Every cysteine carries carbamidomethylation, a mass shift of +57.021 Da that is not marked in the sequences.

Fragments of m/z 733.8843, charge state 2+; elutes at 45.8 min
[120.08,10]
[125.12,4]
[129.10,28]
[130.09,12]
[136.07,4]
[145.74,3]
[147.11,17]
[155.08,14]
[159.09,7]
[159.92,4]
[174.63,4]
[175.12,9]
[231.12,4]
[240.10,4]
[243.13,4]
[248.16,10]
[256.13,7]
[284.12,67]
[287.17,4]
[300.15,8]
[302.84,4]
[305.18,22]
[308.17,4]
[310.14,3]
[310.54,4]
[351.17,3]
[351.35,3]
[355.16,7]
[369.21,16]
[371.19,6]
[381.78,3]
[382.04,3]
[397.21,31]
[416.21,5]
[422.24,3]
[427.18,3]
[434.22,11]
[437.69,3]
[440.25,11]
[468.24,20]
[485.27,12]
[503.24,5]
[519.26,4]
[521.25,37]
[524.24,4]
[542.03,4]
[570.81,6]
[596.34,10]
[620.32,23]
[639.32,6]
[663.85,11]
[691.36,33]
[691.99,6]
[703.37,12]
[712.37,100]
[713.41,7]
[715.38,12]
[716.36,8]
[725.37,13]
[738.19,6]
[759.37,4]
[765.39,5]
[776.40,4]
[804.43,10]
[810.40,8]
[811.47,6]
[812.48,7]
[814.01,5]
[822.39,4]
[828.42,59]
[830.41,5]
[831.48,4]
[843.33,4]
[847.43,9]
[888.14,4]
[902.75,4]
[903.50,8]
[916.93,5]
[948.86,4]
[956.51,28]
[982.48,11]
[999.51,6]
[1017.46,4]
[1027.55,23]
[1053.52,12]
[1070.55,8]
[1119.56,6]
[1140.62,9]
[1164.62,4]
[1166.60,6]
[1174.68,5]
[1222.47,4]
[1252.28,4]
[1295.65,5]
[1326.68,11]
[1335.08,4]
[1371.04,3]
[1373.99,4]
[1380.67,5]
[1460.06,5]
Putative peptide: PGELAK[Carbamyl]HAVSEGTK - 98%
Modifications: carbamylation on K6
Formula: C62H103N19O22
Bonds covered: 12 of 13
Peak identities:
mz,ion
129.10,y1-H2O
130.09,y1-NH3
147.11,y1
155.08,b2
243.13,int(EL)
248.16,y2
256.13,a3
284.12,b3
287.17,y3-H2O
300.15,int(GEL)
305.18,y3
308.17,int(HAV)
369.21,a4
371.19,int(GELA)
397.21,b4
416.21,y4-H2O
434.22,y4
440.25,a5
468.24,b5
485.27,int(ELAK[Carbamyl])
503.24,y5-H2O
521.25,y5
620.32,y6
691.36,y7
725.37,precursor-NH3(2+)
759.37,b7-NH3
776.40,b7
810.40,y8-H2O
828.42,y8
830.41,b8-NH3
847.43,b8
982.48,y9-NH3
999.51,y9
1053.52,y10-NH3
1070.55,y10
1166.60,y11-NH3
1295.65,y12-NH3

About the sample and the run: Sample from Homo sapiens. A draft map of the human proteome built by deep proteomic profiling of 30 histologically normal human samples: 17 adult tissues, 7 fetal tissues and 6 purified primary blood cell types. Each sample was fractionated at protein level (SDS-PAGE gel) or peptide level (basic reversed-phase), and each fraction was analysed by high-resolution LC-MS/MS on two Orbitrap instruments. Recorded for this sample: clinical group: histologically normal; time: fetal; material: testis; extract: basic reversed-phase peptide fractionation; method: basic reversed-phase fractionation, LTQ Orbitrap Elite; fraction: 17. Precursors were fragmented using HCD.